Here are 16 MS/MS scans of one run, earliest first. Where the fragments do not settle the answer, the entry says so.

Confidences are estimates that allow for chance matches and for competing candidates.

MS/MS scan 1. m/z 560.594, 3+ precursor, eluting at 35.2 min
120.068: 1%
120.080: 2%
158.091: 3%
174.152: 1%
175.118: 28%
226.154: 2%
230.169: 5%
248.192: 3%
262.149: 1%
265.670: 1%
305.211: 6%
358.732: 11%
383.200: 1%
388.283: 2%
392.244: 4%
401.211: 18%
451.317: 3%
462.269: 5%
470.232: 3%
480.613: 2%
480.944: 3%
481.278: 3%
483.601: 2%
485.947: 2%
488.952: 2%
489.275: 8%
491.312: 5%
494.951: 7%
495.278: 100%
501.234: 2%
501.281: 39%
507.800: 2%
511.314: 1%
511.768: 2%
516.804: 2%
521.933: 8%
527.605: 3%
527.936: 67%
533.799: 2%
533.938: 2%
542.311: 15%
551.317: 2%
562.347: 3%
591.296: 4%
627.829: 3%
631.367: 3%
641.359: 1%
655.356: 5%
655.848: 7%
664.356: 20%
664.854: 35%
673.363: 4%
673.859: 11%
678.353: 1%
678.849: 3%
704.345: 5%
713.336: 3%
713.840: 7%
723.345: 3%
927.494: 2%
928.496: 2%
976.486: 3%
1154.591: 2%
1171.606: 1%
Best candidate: [TMTpro]-SVAS[Phospho]LNRS[Phospho]PER
ID confidence: almost certain, 99%
Annotation:
y1-NH3	158.091
y1	175.118
tag ion	305.211
y3-H2O	383.200
b1	392.244
y3	401.211
y4-H3PO4	470.232
b2	491.312
b7-H3PO4 2+	507.800
parent-H3PO4 3+	527.936
b3	562.347
b8-H3PO4 2+	591.296
b4-H3PO4	631.367
b10-H3PO4 2+	704.345

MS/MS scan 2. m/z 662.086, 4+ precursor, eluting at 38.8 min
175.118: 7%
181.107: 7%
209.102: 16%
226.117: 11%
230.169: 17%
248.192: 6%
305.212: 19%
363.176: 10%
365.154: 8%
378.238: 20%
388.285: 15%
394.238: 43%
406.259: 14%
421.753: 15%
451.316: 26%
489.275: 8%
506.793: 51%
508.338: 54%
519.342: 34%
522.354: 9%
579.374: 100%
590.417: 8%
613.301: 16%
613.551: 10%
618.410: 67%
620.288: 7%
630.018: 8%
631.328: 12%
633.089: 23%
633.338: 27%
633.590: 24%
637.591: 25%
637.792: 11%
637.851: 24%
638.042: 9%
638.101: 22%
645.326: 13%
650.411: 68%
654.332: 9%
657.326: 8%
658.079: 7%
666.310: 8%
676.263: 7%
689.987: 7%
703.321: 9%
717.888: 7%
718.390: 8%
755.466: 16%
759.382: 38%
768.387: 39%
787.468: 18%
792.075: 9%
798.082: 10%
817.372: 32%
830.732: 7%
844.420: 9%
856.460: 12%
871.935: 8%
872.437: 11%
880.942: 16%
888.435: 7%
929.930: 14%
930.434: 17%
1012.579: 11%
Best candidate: [TMTpro]-TLVHSS[Phospho]SDGHIDPQHAAGK[TMTpro]
ID confidence: about even, 45%
Alternative assignments: [TMTpro]-TLVHSSS[Phospho]DGHIDPQHAAGK[TMTpro] (about even, 45%); [TMTpro]-TLVHS[Phospho]SSDGHIDPQHAAGK[TMTpro] (less likely, 5%)
The fragments leave the site open.
Annotation, assuming the first:
int. HA-CO	181.107
int. HA	209.102
int. PQ	226.117
tag ion	305.212
int. PQH	363.176
b4 2+	378.238
y5 2+	394.238
b1	406.259
b5 2+	421.753
y1	451.316
y7 2+	506.793
y2	508.338
b2	519.342
y3	579.374
a3	590.417
b3	618.410
b14 3+	620.288
parent-H3PO4 4+	637.591
y4	650.411
b10-H3PO4 2+	654.332
b10 2+	703.321
y11 2+	717.888
y11 2+ M+1	718.390
b4	755.466
b12-H3PO4 2+	768.387
y5	787.468
b12 2+	817.372
b14-H3PO4 2+	880.942
b14 2+	929.930
b14 2+ M+1	930.434
y7	1012.579

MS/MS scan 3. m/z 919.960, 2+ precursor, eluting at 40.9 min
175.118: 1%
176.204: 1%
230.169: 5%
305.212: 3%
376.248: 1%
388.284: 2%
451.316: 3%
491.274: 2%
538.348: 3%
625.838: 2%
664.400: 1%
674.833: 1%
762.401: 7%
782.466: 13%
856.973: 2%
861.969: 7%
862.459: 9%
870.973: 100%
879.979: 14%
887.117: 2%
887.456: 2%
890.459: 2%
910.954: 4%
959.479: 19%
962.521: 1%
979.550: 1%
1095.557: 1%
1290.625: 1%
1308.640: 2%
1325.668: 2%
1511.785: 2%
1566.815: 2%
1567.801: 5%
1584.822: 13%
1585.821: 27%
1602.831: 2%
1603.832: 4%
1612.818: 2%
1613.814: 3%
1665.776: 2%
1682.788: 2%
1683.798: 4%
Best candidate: [TMTpro]-ADRDQS[Phospho]PFSK[TMTpro]
ID confidence: almost certain, 99%
Annotation:
tag ion	305.212
b1	376.248
y1	451.316
b2	491.274
y2	538.348
y8-H3PO4 2+	625.838
y8 2+	674.833
b4	762.401
y4	782.466
a5	862.459
parent-H3PO4 2+	870.973
b5	890.459
parent-H2O 2+	910.954
b6-H3PO4	959.479
y6-H3PO4	979.550
b9-H3PO4	1290.625

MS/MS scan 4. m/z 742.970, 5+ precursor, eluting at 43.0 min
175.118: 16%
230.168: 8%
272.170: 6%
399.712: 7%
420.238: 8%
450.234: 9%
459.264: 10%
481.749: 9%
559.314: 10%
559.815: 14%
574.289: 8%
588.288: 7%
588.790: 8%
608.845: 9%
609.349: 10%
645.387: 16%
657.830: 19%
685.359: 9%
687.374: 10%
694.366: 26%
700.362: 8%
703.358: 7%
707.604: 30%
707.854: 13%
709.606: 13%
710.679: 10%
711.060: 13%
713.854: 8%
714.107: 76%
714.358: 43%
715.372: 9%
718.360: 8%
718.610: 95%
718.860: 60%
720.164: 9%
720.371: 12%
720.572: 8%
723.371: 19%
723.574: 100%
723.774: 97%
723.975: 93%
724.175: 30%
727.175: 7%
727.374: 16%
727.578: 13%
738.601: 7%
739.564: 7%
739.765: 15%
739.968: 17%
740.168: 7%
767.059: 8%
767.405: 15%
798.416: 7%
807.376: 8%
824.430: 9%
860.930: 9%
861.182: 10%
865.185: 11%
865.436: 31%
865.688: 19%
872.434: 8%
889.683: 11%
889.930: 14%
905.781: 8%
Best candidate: [TMTpro]-DLDRPESQS[Phospho]PK[TMTpro]RPPEDFETPSGERPR
ID confidence: more likely than not, 65%
Alternative assignments: [TMTpro]-DLDRPES[Phospho]QSPK[TMTpro]RPPEDFETPSGERPR (less likely, 20%)
The fragments leave the site open.
Annotation, assuming the first:
y1	175.118
y2	272.170
y7 2+	399.712
b1	420.238
y8 2+	450.234
y10 2+	588.288
y10 2+ M+1	588.790
b9-H3PO4 2+	657.830
parent-H3PO4 5+	723.371
parent-NH3 5+	739.564
parent-NH3 5+ M+1	739.765
parent-NH3 5+ M+2	739.968
parent-NH3 5+ M+3	740.168
y7	798.416
y14 2+	807.376

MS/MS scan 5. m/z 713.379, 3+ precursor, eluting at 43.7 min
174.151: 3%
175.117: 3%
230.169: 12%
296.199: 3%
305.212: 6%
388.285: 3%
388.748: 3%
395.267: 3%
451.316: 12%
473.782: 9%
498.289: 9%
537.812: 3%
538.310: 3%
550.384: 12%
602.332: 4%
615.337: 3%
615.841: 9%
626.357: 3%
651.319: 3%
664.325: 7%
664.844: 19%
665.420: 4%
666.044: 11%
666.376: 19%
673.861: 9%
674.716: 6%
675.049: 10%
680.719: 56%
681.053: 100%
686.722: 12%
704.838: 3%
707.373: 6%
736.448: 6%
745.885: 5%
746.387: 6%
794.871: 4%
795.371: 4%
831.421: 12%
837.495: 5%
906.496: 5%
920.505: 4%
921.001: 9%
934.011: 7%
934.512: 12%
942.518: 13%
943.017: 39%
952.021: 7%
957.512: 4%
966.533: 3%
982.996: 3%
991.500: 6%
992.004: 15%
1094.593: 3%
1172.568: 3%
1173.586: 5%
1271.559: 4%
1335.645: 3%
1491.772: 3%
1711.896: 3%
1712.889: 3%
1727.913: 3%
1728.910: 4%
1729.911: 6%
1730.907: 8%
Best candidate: [TMTpro]-TLTRTS[Phospho]QETADVK[TMTpro]
ID confidence: about even, 60%
Alternative assignments: [TMTpro]-TLTRT[Phospho]SQETADVK[TMTpro] (less likely, 30%); [TMTpro]-T[Phospho]LTRTSQETADVK[TMTpro] (less likely, 5%)
The fragments leave the site open.
Annotation, assuming the first:
tag ion	305.212
b4 2+	388.748
y1	451.316
b6-H3PO4 2+	473.782
b7-H3PO4 2+	537.812
b7-H3PO4 2+ M+1	538.310
y2	550.384
b8-H3PO4 2+	602.332
b8 2+	651.319
parent-H3PO4 3+	680.719
parent-H3PO4 3+ M+1	681.053
parent-H2O 3+	707.373
y4	736.448
b11-H3PO4 2+	745.885
b11-H3PO4 2+ M+1	746.387
b11 2+	794.871
b11 2+ M+1	795.371
y5	837.495
y6	966.533
y7	1094.593

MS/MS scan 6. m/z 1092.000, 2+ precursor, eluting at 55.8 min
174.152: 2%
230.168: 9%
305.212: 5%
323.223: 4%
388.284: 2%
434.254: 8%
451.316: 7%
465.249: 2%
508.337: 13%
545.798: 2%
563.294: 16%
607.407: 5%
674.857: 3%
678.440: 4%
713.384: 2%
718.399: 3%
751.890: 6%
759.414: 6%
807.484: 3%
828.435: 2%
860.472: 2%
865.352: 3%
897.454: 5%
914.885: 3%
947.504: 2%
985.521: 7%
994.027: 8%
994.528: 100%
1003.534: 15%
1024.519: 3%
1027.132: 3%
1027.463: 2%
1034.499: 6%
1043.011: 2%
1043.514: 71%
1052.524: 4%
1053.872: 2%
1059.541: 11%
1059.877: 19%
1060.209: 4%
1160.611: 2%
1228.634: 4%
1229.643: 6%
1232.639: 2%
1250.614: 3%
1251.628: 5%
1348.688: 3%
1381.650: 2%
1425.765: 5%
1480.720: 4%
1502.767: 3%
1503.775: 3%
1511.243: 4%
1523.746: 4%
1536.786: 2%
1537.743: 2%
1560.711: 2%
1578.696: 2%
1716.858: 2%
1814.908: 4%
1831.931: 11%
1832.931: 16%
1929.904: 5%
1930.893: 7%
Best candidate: [TMTpro]-EEPVS[Phospho]S[Phospho]GPEEAVGK[TMTpro]
ID confidence: highly likely, 90%
Annotation:
tag ion	305.212
b1	434.254
y1	451.316
y2	508.337
y8 2+	545.798
b2	563.294
y3	607.407
y4	678.440
b4	759.414
y5	807.484
b5-H3PO4	828.435
parent-H3PO4 2+	1043.011

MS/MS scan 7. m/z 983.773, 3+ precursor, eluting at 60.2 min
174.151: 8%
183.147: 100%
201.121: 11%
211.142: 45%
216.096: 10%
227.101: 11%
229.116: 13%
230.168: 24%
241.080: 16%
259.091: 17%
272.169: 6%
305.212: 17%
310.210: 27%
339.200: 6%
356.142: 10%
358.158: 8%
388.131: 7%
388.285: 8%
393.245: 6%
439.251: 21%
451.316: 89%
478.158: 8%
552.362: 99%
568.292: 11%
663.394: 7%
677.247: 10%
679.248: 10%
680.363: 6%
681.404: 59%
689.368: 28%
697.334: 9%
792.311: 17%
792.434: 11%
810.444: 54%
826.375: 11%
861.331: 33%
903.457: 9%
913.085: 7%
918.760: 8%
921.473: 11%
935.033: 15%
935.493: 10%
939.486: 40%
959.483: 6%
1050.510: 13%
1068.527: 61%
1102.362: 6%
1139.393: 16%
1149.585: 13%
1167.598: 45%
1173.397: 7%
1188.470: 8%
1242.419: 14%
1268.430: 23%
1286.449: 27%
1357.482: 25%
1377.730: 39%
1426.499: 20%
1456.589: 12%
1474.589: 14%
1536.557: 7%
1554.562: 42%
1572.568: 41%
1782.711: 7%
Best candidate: [Acetyl]-AAPEEHDS[Phospho]PTEASQPIVEEEETK[TMTpro]
ID confidence: almost certain, 99%
Annotation:
int. PI-CO	183.147
int. VE-CO	201.121
int. PI	211.142
int. SQ	216.096
int. PE	227.101
int. VE	229.116
int. EE-H2O	241.080
int. EE	259.091
tag ion	305.212
int. PIV	310.210
int. QPI	339.200
int. PEE	356.142
int. VEE	358.158
int. EEE	388.131
int. PIVE	439.251
y1	451.316
y2	552.362
int. PIVEE	568.292
y3-H2O	663.394
b12 2+	679.248
y9-H2O 2+	680.363
y3	681.404
y9 2+	689.368
int. PIVEEE	697.334
b7	792.311
y4-H2O	792.434
y4	810.444
b8-H3PO4	861.331
y5-H2O	921.473
y5	939.486
y6-H2O	1050.510
y6	1068.527
b10-H2O	1139.393
y7-H2O	1149.585
y7	1167.598
b11-H3PO4	1188.470
b11-H2O	1268.430
b11	1286.449
b12	1357.482
y9	1377.730
b13-H2O	1426.499
b14-H3PO4	1474.589
b14-H2O	1554.562
b14	1572.568
b16	1782.711

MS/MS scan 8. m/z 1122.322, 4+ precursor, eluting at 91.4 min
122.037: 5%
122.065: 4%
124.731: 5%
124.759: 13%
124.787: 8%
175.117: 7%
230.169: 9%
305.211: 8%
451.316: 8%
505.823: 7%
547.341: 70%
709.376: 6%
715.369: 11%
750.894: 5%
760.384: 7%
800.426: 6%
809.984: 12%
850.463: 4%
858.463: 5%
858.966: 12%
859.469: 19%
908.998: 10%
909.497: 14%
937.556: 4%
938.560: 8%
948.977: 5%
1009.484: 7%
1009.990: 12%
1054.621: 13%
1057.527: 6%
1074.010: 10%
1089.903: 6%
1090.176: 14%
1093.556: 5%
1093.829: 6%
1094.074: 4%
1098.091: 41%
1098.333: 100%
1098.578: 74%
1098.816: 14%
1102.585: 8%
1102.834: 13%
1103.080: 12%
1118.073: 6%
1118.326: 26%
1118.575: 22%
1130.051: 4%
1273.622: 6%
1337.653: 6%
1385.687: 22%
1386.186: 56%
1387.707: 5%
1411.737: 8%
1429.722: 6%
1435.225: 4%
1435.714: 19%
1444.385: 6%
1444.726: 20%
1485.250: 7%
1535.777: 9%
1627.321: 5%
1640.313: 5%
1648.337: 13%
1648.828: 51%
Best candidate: [TMTpro]-SSVK[TMTpro]T[Phospho]PETVVPTALELQPSTSTDRPVTSEPTSQATR
ID confidence: more likely than not, 80%
Annotation:
y1	175.117
tag ion	305.211
b4 2+	505.823
b5-H3PO4 2+	547.341
b7 2+	709.376
y13 2+	715.369
b8-H2O 2+	750.894
y7	760.384
b9-H2O 2+	800.426
b10-H3PO4 2+	809.984
b10-NH3 2+	850.463
b10 2+	858.966
b10 2+ M+1	859.469
y19 2+	1009.484
y19 2+ M+1	1009.990
parent-NH3 4+	1118.073
parent-NH3 4+ M+1	1118.326
parent-NH3 4+ M+2	1118.575
y21 2+	1130.051
y12	1273.622
y26 2+	1385.687
y26 2+ M+1	1386.186
y13	1429.722
y27 2+	1435.225
y31 2+	1648.337

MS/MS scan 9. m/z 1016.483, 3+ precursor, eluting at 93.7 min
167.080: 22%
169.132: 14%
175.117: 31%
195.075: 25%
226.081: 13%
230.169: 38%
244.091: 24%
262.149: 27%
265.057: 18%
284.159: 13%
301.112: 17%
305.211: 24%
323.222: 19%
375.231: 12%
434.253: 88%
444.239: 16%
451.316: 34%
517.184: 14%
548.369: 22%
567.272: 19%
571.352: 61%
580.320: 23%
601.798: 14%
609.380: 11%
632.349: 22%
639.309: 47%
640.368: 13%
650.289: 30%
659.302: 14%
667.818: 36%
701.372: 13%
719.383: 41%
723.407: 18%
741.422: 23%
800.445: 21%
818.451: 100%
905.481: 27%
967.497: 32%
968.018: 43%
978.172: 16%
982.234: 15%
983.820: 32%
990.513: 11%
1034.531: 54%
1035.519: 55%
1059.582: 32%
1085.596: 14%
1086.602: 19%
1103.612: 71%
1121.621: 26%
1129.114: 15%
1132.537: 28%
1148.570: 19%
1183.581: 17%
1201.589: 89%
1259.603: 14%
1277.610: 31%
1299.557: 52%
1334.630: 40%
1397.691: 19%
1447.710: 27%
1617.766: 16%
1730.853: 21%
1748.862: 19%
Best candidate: [TMTpro]-EPTSVSENEGISTIPS[Phospho]PVTS[Phospho]PVLSR
ID confidence: almost certain, 98%
Annotation:
y1	175.117
int. EN-H2O	226.081
int. EN	244.091
y2	262.149
int. PS[Phospho]	265.057
int. NEG	301.112
tag ion	305.211
y3	375.231
b1	434.253
y5	571.352
b3	632.349
y6-H3PO4	640.368
y11 2+	650.289
b4-H2O	701.372
b4	719.383
y7-H3PO4	741.422
b5-H2O	800.445
b5	818.451
b6	905.481
parent-H3PO4 3+	983.820
b7	1034.531
y9	1035.519
b8	1148.570
y11-H3PO4	1201.589
b9-H2O	1259.603
b9	1277.610
y11	1299.557
b10	1334.630
b11	1447.710
b13-H2O	1617.766
b14-H2O	1730.853
b14	1748.862

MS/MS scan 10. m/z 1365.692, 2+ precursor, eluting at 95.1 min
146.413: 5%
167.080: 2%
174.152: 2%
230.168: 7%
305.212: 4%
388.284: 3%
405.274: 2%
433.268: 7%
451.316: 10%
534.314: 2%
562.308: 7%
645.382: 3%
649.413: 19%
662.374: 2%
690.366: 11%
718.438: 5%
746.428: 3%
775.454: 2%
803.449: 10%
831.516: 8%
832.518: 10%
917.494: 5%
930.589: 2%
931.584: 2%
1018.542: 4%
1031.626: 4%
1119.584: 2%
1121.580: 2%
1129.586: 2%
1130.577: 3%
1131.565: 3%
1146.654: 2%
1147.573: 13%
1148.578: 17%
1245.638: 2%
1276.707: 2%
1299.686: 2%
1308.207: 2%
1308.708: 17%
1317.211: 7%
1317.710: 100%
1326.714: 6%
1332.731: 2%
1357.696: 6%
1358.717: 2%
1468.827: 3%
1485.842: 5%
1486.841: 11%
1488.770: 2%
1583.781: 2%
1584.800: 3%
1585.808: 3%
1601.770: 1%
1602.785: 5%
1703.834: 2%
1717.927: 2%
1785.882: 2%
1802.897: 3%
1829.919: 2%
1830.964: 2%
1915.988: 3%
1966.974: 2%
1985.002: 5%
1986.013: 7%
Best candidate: [TMTpro]-QEQINTEPLEDTVLS[Phospho]PTK[TMTpro]
ID confidence: almost certain, 99%
Annotation:
tag ion	305.212
a1	405.274
b1	433.268
y1	451.316
a2	534.314
b2	562.308
y3	649.413
a3	662.374
b3	690.366
y4-H3PO4	718.438
a4	775.454
b4	803.449
y5-H3PO4	831.516
b5	917.494
y6-H3PO4	930.589
y6-H3PO4 M+1	931.584
b6	1018.542
y7-H3PO4	1031.626
a7	1119.584
y8-H3PO4	1146.654
b7	1147.573
b7 M+1	1148.578
b9	1357.696
y11-H3PO4	1485.842
b11-H2O	1583.781
b11	1601.770

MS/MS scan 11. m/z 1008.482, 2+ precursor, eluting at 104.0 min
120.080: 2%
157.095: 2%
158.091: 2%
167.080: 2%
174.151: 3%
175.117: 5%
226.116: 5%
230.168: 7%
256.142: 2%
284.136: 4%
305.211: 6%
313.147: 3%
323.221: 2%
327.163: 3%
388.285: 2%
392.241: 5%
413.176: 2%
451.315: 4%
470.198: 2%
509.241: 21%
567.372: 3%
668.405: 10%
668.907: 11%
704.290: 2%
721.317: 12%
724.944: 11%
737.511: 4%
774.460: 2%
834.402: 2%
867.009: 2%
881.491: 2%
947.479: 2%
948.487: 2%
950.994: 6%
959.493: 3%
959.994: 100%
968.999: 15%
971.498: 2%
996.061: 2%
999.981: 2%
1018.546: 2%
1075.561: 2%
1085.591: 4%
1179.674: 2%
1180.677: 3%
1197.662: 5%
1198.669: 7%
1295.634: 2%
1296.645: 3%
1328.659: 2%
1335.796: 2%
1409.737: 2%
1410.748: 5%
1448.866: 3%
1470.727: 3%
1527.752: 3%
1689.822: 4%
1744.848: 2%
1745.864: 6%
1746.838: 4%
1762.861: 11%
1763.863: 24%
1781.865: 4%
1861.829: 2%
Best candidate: [TMTpro]-SGPS[Phospho]LNELIPDGYNR
ID confidence: highly likely, 90%
Annotation:
y1-NH3	158.091
y1	175.117
tag ion	305.211
b1	392.241
y4	509.241
y6-NH3	704.290
y6	721.317
y7	834.402
y8	947.479
parent-H3PO4 2+	959.493
b7-H3PO4	971.498
parent-NH3 2+	999.981
b9-H3PO4	1197.662
b9	1295.634
b9 M+1	1296.645
b11-H3PO4	1409.737

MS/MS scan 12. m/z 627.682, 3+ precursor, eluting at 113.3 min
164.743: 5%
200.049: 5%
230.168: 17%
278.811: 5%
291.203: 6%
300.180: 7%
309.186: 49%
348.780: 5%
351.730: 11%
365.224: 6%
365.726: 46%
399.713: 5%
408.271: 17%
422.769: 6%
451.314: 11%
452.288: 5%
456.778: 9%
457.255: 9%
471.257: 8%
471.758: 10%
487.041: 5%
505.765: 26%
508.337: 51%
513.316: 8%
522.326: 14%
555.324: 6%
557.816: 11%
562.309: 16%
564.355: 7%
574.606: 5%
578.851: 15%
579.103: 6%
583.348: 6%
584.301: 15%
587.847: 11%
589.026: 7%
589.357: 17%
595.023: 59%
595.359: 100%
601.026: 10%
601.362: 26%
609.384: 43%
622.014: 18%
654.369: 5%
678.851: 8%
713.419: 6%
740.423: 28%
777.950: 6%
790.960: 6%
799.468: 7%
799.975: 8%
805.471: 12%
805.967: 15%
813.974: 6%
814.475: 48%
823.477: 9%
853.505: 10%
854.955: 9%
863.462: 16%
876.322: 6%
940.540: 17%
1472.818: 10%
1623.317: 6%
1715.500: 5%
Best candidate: [TMTpro]-RSS[Phospho]LLSLMTGK[TMTpro]
ID confidence: highly likely, 85%
Alternative assignments: [TMTpro]-RS[Phospho]SLLSLMTGK[TMTpro] (less likely, 10%)
The fragments leave the site open.
Annotation, assuming the first:
b3-H3PO4 2+	309.186
b4-H3PO4 2+	365.726
y1	451.314
b5 2+	471.257
b6-H2O 2+	505.765
y2	508.337
b7-H3PO4 2+	522.326
b7-H2O 2+	562.309
b8-H3PO4 2+	587.847
parent-H3PO4 3+	595.023
parent-H3PO4 3+ M+1	595.359
y3	609.384
parent-NH3 3+	622.014
y4	740.423
y5	853.505
y6	940.540

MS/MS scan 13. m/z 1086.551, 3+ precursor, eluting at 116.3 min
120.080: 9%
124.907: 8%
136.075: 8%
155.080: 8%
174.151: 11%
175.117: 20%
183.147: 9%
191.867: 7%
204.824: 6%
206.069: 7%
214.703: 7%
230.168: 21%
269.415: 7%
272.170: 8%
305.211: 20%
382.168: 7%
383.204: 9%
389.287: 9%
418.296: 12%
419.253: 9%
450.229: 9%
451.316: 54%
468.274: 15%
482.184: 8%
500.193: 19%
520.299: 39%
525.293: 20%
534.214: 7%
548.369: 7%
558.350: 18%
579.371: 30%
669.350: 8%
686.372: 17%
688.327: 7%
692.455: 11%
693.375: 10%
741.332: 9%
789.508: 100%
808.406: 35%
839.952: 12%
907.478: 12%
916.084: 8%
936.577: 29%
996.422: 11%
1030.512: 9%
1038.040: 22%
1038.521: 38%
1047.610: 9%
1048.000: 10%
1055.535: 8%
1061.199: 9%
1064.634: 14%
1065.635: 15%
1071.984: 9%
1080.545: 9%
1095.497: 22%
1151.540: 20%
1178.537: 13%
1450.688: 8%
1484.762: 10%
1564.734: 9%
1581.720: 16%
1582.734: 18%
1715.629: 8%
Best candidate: [TMTpro]-NTPS[Phospho]PDVTLGTNPGTEDIQFPIQK[TMTpro]
ID confidence: almost certain, 98%
Annotation:
imm. F	120.080
int. PG	155.080
tag ion	305.211
b1	419.253
y1	451.316
int. PGTED	500.193
b2	520.299
y2	579.371
b4-H3PO4	686.372
y3	692.455
y4	789.508
y5	936.577
b6	996.422
y6-NH3	1047.610
y6	1064.634
y6 M+1	1065.635
parent-H2O 3+	1080.545
b7	1095.497
b8-H2O	1178.537
b12	1581.720
b12 M+1	1582.734

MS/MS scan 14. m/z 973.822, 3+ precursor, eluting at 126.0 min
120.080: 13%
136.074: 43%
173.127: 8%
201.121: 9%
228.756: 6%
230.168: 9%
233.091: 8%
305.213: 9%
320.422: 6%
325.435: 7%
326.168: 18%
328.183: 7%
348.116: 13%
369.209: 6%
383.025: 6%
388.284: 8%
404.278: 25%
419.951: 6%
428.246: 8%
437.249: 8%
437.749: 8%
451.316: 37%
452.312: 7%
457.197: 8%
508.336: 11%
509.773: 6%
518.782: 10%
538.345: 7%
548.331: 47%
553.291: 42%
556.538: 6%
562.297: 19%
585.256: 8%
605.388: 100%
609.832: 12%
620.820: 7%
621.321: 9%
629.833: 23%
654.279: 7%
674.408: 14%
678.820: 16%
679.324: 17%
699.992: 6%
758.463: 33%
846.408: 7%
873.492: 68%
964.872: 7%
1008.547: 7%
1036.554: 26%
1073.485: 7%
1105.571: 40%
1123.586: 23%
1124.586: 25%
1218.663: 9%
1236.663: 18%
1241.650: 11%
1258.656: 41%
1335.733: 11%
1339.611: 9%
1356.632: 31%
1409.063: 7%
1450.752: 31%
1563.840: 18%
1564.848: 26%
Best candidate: [TMTpro]-VGSPLDYSLVDLPSTNGQS[Phospho]PGK[TMTpro]
ID confidence: almost certain, 98%
Annotation:
imm. Y	136.074
int. SL-CO	173.127
int. SL	201.121
tag ion	305.213
int. PLD	326.168
int. LVD	328.183
b1	404.278
y1	451.316
int. PSTNG	457.197
y2	508.336
b3	548.331
int. PSTNGQ	585.256
y3	605.388
y10-H3PO4 2+	629.833
y4-H3PO4	674.408
y10 2+	678.820
y10 2+ M+1	679.324
b5	758.463
b6	873.492
b7	1036.554
b8-H2O	1105.571
b8	1123.586
b8 M+1	1124.586
b9-H2O	1218.663
b9	1236.663
y10-H3PO4	1258.656
b10	1335.733
y10-NH3	1339.611
y10	1356.632
b11	1450.752
b12	1563.840
b12 M+1	1564.848

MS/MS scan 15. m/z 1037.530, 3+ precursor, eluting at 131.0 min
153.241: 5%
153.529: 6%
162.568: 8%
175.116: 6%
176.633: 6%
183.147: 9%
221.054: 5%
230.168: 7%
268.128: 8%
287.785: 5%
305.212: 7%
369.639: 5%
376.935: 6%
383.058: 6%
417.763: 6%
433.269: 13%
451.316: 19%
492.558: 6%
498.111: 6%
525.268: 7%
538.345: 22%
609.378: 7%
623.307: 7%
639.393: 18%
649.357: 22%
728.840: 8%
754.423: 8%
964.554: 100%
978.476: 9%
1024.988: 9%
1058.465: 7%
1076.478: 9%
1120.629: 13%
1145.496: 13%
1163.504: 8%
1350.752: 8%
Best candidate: [TMTpro]-QFS[Phospho]PTMSPTLSSITQGVPLDTSK[TMTpro]
ID confidence: highly likely, 90%
Annotation:
tag ion	305.212
b1	433.269
y1	451.316
y2	538.345
y3	639.393
b3-H3PO4	649.357
y4	754.423
y6	964.554
b6-H2O	1058.465
b6	1076.478
b7-H2O	1145.496
b7	1163.504

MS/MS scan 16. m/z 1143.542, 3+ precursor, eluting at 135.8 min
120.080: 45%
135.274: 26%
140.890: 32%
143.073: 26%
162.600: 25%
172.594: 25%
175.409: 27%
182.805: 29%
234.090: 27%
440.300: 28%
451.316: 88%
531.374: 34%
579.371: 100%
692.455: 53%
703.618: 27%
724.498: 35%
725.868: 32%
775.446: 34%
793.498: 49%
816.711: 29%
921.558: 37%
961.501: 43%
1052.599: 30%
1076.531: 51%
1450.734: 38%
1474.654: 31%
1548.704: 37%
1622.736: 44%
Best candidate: [TMTpro]-LLEDGEDFNLGDALDS[Phospho]SNSMQTIQK[TMTpro]
ID confidence: less likely, 35%
Alternative assignments: [TMTpro]-LLEDGEDFNLGDALDSS[Phospho]NSMQTIQK[TMTpro] (less likely, 35%); [TMTpro]-LLEDGEDFNLGDALDSSNS[Phospho]MQTIQK[TMTpro] (less likely, 30%)
The fragments leave the site open.
Annotation, assuming the first:
imm. F	120.080
y1	451.316
b2	531.374
y2	579.371
y3	692.455
b4	775.446
y4	793.498
y5	921.558
b6	961.501
y6	1052.599
b7	1076.531
b10	1450.734
y11	1622.736

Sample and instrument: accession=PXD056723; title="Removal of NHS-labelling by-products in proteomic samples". Organisms in this study: Homo sapiens and Bos taurus. Tryptic digests labelled with TMTpro, quenched/treated with Tris, hydroxylamine or methylamine (or methanol, ammonium hydroxide for protein mix, 3 h); channels pooled and phosphopeptides enriched with magnetic Zr IMAC beads; LC-MS/MS on Orbitrap Ascend. Sample conditions: strain: Expi293; material: cell line tryptic peptides; treatment: pooled quench conditions; extract: phosphopeptide enriched (Zr IMAC); pooled channels: Tris, hydroxylamine, methylamine quench. The peptides come from proteins digested with trypsin. Run on Orbitrap Ascend, fragmented with HCD.